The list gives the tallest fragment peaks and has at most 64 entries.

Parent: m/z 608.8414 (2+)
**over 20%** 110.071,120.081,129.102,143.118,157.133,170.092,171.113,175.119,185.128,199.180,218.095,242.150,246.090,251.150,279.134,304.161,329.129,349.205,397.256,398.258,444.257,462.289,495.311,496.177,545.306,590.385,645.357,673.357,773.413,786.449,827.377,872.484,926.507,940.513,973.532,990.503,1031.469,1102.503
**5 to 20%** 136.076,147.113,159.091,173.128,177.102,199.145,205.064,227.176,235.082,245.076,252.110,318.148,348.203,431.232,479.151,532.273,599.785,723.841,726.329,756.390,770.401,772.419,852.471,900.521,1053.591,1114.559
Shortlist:
- LLGM(ox)IQTPATR [0.99]
Molecular formula: C52H93N15O16S
Precursor error: +3.0 ppm
Bond coverage: 6 of 10
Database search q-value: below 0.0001
Neutral mass: 1215.668 Da
Stretches of unproven order: G3-M4, P8-T10
Annotation: y1 at 175.119; a2 at 199.180; b2 at 227.176; internal-LGM(ox) at 318.148; b4 at 431.232; y4 at 444.257; y5 at 545.306; y6 at 673.357; b7-NH3 at 756.390; y7 at 786.449; b8-H2O at 852.471; y9-CH4SO at 926.507; y9 at 990.503
Another precursor seems to contribute: LAGFTEDSFTK, charge 2, m/z 608.30; its peaks: y1 at 147.113; b2 at 185.128; b3 at 242.150; y6 at 726.329; y7 at 827.377; y9 at 1031.469; y10 at 1102.503

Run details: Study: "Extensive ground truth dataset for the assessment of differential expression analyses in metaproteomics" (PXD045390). Digest: trypsin. MS2 spectra: HCD, acquired on Orbitrap Exploris 480.